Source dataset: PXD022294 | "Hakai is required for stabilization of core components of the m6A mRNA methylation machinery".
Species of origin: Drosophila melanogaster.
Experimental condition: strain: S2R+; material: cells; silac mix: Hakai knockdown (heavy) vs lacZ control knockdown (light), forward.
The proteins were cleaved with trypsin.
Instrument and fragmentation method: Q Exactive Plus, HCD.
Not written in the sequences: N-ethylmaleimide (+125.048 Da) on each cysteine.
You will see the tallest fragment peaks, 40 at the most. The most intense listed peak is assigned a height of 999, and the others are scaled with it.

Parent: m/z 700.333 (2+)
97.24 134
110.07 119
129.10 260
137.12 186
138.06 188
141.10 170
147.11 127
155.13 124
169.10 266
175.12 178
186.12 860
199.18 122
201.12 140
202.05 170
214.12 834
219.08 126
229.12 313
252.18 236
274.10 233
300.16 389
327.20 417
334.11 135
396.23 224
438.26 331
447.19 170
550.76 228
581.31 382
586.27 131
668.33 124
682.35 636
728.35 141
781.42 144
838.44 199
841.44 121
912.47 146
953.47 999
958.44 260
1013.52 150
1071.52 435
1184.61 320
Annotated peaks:
y1 +R 175.12
y5 581.31
y6 +T 682.35
y7 +V 781.42
y8 +G 838.44
y9 +N[Deamidated] 953.47
y10(2+) +M[Oxidation] 550.76
y11(2+) +A 586.27
b2 +ID 229.12
b3 +A 300.16
b4 +M[Oxidation] 447.19
a2 201.12
precursor-CH4SO(2+) 668.33
internal-DAM[Oxidation] 334.11
Hits:
1. IDAM[Oxidation]N[Deamidated]GVTGSYVR | 0.99
Molecular formula: C58H94N16O22S
Monoisotopic mass: 1398.6449 Da
Explained intensity: 38%
Cleavages seen: 8 of 12
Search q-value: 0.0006
Protein: Phosphoglucomutase 1 (Pgm1, Q9VUY9)
Protein positions: 222-234
Organism: Drosophila melanogaster
Measured neutral mass: 1398.651 Da
Residues the ladder does not order: I1-D2, G9-V12